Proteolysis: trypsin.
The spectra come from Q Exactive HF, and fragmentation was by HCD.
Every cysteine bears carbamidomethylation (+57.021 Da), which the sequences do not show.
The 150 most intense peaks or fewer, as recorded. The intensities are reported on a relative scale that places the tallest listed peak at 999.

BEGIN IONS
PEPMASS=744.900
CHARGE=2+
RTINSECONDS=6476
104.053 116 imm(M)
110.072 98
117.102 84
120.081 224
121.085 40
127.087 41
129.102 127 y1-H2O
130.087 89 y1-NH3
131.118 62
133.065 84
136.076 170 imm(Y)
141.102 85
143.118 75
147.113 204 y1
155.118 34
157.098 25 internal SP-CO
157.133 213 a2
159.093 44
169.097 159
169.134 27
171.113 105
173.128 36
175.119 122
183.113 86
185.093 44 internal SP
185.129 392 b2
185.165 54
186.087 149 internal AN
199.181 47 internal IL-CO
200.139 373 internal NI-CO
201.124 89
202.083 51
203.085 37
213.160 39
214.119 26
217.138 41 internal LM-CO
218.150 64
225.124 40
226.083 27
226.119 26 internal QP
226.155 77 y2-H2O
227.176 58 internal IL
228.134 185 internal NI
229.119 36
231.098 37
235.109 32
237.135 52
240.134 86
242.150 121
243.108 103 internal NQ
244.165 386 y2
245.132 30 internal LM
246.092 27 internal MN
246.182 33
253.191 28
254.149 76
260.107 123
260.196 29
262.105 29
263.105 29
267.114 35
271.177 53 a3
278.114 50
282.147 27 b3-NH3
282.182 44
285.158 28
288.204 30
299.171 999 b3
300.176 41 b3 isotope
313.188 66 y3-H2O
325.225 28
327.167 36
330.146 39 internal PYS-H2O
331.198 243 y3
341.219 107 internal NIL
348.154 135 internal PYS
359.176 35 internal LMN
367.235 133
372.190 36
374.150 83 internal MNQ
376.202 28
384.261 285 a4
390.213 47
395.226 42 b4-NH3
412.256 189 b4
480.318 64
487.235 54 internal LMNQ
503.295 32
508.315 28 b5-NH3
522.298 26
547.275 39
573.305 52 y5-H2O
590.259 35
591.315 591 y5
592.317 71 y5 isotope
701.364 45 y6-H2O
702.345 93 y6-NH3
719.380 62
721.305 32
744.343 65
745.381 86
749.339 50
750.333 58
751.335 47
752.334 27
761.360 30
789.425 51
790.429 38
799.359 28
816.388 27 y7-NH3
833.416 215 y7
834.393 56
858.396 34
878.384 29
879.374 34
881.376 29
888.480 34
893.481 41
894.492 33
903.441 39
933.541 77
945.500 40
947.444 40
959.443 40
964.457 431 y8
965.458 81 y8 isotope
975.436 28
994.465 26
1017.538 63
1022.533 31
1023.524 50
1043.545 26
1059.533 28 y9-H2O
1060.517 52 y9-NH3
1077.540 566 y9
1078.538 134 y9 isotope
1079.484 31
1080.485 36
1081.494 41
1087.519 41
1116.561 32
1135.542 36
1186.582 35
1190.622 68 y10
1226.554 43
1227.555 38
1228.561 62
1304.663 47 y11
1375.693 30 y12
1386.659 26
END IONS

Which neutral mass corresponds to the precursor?
1487.785 Da [(m/z − 1.00728) × 2].

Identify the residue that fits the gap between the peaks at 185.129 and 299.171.
Subtraction gives 114.042, which matches the residue mass of asparagine (N) (114.043).

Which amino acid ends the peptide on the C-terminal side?
That is lysine (K).

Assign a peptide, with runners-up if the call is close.
* LANILMNQPYSPK: 99%